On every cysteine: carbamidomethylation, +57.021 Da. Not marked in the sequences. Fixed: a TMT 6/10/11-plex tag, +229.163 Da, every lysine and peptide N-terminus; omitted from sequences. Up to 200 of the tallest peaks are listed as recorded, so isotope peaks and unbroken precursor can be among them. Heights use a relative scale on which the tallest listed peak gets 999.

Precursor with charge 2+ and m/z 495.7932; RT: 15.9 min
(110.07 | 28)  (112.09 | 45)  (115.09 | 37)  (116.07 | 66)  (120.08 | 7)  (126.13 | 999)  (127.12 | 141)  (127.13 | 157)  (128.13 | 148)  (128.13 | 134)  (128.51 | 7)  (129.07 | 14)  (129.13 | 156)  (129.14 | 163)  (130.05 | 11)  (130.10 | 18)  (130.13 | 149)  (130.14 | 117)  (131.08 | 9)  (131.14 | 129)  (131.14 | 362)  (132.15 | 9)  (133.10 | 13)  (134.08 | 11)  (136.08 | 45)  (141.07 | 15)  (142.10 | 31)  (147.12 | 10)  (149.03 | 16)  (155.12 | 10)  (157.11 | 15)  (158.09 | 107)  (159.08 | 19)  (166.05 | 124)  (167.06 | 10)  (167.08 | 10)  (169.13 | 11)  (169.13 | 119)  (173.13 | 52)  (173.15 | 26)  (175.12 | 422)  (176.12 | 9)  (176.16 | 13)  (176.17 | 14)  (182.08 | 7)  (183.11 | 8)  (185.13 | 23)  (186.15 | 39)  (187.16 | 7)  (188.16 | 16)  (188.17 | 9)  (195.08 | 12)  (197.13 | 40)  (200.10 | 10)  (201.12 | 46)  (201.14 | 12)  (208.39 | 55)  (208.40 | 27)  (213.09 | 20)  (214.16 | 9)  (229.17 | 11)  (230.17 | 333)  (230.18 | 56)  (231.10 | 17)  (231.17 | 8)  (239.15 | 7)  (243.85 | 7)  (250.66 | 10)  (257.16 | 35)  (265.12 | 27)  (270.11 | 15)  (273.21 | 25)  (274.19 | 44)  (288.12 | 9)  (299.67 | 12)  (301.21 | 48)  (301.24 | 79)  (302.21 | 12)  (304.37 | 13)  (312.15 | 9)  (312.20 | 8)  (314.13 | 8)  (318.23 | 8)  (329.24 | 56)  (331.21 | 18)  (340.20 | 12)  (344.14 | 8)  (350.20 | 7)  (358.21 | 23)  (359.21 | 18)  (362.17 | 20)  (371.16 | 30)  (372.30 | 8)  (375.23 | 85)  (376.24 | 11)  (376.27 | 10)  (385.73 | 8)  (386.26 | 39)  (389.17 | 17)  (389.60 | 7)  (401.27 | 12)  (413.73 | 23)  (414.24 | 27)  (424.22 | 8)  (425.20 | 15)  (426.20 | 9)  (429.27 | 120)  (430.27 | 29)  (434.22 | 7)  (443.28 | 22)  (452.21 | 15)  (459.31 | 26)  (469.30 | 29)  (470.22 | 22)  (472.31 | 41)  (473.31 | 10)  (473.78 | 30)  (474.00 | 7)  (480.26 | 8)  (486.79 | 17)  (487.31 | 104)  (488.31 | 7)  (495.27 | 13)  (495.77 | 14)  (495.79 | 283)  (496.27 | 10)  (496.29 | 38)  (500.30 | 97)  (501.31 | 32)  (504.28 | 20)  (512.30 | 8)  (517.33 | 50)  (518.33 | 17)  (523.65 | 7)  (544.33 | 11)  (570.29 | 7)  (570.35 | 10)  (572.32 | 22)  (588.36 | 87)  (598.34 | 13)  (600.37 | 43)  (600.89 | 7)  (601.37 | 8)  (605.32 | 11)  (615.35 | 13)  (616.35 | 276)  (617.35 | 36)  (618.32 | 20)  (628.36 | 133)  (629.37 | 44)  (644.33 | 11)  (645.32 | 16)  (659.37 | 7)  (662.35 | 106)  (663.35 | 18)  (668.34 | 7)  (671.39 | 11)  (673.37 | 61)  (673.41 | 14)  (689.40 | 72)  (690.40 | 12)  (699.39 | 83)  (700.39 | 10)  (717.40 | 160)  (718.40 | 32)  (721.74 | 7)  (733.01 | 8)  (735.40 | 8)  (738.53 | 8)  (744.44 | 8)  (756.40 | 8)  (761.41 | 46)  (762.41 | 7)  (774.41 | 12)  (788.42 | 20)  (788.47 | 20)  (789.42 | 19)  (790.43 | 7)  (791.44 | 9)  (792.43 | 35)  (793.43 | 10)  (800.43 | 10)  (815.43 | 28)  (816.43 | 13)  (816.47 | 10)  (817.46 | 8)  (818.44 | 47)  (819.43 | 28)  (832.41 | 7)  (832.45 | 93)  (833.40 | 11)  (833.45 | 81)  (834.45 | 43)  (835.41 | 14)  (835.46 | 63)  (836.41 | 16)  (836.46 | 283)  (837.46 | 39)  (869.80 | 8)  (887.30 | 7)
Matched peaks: 175.12 is y1, 274.19 is y2, 375.23 is y3, 504.28 is y4, 605.32 is y5, 662.35 is y6, 329.24 is b1, 386.26 is b2, 487.31 is b3, 616.35 is b4, 717.40 is b5, 816.47 is b6, 157.11 is y1-H2O, 158.09 is y1-NH3, 257.16 is y2-NH3, 358.21 is y3-NH3, 644.33 is y6-H2O, 645.32 is y6-NH3, 469.30 is b3-H2O, 598.34 is b4-H2O, 699.39 is b5-H2O, 301.24 is a1, 459.31 is a3, 588.36 is a4, 689.40 is a5, 788.47 is a6, 486.79 is prec-H2O(2+), 495.79 is prec(2+), 270.11 is internal GTE-H2O, 288.12 is internal GTE, 389.17 is internal GTET, 112.09 is Imm-R-NH3, 230.17 is intact tag, 126.13 is reporter, 127.12 is reporter, 127.13 is reporter, 128.13 is reporter, 128.13 is reporter, 129.13 is reporter, 129.14 is reporter, 130.13 is reporter, 130.14 is reporter, 131.14 is reporter, 131.14 is reporter, 132.15 is reporter M+1, 176.12 is y1 M+1, 231.17 is intact tag M+1, 376.24 is y3 M+1, 488.31 is b3 M+1, 496.29 is prec(2+) M+1, 617.35 is b4 M+1, 663.35 is y6 M+1, 690.40 is a5 M+1, 700.39 is b5-H2O M+1, 718.40 is b5 M+1
Candidates:
1. VGTETVR (confident, 99%)
PTMs: only the fixed ones
Elemental formula: C39[13C]4H76N11[15N]O14
Theoretical neutral mass: 989.5708 Da
Mass error: +1.0 ppm
Cleavages seen: 6 of 6
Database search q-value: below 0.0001
Protein match: Phosphoribosylformylglycinamidine synthase (PFAS, O15067)
Residues: 812-818
Observed mass: 989.572 Da

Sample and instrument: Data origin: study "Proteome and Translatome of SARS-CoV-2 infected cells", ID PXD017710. Organism(s): Homo sapiens. Protease for the digest: trypsin. The measurements used Q Exactive HF as the mass spectrometer and HCD for fragmentation.